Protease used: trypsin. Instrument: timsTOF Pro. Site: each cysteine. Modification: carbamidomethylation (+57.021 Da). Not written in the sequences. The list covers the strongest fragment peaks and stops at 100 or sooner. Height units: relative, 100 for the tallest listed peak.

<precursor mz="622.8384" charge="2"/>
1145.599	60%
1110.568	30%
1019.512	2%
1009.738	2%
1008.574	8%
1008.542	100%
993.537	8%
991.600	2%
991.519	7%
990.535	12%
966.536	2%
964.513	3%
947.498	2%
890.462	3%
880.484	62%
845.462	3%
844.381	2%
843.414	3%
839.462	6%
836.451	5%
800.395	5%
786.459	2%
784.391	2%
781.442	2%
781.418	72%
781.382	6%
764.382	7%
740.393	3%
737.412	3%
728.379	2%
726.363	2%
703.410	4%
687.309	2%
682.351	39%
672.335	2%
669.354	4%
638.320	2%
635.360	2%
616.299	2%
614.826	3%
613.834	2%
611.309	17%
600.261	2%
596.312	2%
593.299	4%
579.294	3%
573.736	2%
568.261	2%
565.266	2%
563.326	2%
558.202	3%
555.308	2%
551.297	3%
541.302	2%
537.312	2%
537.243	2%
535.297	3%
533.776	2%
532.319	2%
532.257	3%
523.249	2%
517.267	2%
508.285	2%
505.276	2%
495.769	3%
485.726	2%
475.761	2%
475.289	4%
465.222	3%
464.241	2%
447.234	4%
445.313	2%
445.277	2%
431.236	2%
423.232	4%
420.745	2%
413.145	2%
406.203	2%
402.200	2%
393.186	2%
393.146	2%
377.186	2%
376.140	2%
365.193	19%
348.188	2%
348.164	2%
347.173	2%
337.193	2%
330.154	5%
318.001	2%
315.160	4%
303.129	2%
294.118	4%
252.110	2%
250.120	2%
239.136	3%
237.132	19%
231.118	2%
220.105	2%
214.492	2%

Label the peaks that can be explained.
237.13  b_2
337.19  a_3
348.16  b_3-NH3
365.19  b_3
406.20  y_3-NH3
423.23  y_3
447.23  b_4-NH3
495.77  y_9-H2O^2
563.33  b_5
593.30  y_5-H2O
611.31  y_5
613.83  parent-H2O^2
682.35  y_6
764.38  y_7-NH3
781.42  y_7
880.48  y_8
990.54  y_9-H2O
991.52  y_9-NH3
1008.54  y_9
1145.60  y_10

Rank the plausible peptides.
1. VHQVVATSTFR 99%

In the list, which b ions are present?
b2, b3 and b5.

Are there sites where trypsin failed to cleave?
None were missed.

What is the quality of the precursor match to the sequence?
The expected m/z is 622.8409, making the error -4.1 ppm.

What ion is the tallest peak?
The peak at m/z 1008.542 belongs to y_9, i.e. the last 9 residues (QVVATSTFR), charge 1+.